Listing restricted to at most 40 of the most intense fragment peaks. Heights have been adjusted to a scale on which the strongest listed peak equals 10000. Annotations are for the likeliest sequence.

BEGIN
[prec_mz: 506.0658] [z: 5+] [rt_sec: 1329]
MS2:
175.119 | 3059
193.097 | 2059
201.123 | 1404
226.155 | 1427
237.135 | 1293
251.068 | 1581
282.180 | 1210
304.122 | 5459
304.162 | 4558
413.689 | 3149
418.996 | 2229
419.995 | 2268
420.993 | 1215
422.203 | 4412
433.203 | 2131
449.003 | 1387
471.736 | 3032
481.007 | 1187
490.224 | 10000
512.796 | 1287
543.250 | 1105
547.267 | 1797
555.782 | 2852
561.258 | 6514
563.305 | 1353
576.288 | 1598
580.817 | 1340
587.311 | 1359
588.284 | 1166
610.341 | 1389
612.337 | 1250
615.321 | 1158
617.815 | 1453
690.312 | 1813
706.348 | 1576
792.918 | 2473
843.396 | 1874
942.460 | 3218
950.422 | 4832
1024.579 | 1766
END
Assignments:
y1: 175.12
KP internal: 226.16
VH internal: 237.14
PAL internal: 282.18
y2: 304.16
b7-NH3²⁺: 413.69
b7²⁺: 422.20
y3: 433.20
b8²⁺: 471.74
y4: 490.22
y5-H2O: 543.25
b10-NH3²⁺: 547.27
b10²⁺: 555.78
y5: 561.26
y10²⁺: 588.28
y6: 690.31
b6: 706.35
y14²⁺: 792.92
b7: 843.40
b8: 942.46
y8: 950.42
Rank 1: KGYEEVHVPALKPKPYEAGEER
Est. probability: 99%
Also possible: nothing close
Mods: none | Intensity explained: 66% | Source protein: U5 small nuclear ribonucleoprotein 200 kDa helicase (PMEA_00018922, A0AAU9X7Z4) | Residues: 434-455

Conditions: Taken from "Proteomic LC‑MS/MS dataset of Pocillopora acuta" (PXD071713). The sample was taken from Pocillopora acuta. Experimental condition: material: whole larvae (pool of 10); time: planula larva. Cleaved with trypsin. Instrument used: Q Exactive HF. Fragmentation used: HCD.